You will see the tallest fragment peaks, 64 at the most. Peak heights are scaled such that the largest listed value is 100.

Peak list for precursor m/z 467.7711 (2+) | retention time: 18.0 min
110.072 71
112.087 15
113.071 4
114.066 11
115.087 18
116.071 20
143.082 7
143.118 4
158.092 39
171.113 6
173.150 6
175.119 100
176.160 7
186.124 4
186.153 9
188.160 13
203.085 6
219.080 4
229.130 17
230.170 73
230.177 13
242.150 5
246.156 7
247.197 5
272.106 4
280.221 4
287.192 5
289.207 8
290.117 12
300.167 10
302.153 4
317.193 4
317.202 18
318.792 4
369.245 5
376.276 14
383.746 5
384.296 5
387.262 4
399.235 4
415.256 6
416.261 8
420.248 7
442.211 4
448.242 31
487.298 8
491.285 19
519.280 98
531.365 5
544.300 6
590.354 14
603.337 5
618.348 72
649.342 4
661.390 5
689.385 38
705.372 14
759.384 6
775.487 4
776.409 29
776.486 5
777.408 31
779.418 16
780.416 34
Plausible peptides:
1. (tmt)-SMAVAAR | very high, 99%
Modified residues: a TMT 6/10/11-plex tag on the N-terminus
Chemical formula: C36[13C]4H72N11[15N]O11S
Explained intensity: 62%
Bonds covered: 6 of 6
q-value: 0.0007
Order taken from the database: none
Ion assignments: {"175.119": "y1", "246.156": "y2", "317.193": "y3", "416.261": "y4", "487.298": "y5", "317.202": "b1", "448.242": "b2", "519.280": "b3", "618.348": "b4", "689.385": "b5", "158.092": "y1-NH3", "229.130": "y2-NH3", "300.167": "y3-NH3", "399.235": "y4-NH3", "289.207": "a1", "420.248": "a2", "491.285": "a3", "590.354": "a4", "661.390": "a5", "115.087": "internal AA-CO", "143.082": "internal AA", "143.118": "internal AV-CO", "171.113": "internal AV", "203.085": "internal MA", "242.150": "internal AVA", "302.153": "internal MAV", "112.087": "immonium R-NH3", "230.170": "intact tag"}

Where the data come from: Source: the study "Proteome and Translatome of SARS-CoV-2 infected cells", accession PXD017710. Origin (species): Homo sapiens. Conditions of this sample: run type: fraction series; material: cells; fraction: 7. The proteins were cleaved with trypsin. Fragmentation was carried out by HCD, with Q Exactive HF as the instrument.